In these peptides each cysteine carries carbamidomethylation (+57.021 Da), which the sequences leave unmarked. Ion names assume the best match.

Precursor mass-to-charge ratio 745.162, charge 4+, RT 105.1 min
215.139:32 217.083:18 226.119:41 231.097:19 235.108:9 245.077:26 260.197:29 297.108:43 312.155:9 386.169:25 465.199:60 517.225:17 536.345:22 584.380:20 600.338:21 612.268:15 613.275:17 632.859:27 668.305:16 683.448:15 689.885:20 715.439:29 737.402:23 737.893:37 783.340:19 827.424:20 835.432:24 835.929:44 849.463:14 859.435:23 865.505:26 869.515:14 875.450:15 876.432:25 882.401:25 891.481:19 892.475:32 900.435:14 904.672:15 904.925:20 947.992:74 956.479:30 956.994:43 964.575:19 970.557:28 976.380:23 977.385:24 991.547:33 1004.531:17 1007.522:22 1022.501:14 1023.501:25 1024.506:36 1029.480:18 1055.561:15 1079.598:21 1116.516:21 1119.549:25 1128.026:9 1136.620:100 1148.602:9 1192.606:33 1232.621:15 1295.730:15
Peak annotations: 1295.730 is y11 | 947.992 is y16^2+ | 1004.531 is y17^2+ +L | 584.380 is b5 | 683.448 is b6 +V | 869.515 is b8 +GE | 970.557 is b9 +T
Top candidate: KLLTQVGETLNDEQLHELINEVSVKK - tentative

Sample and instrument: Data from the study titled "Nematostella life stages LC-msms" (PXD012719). The sample was sourced from Nematostella vectensis. Digestion of the proteins employed trypsin. Fragmentation was carried out by HCD, with Q Exactive as the instrument.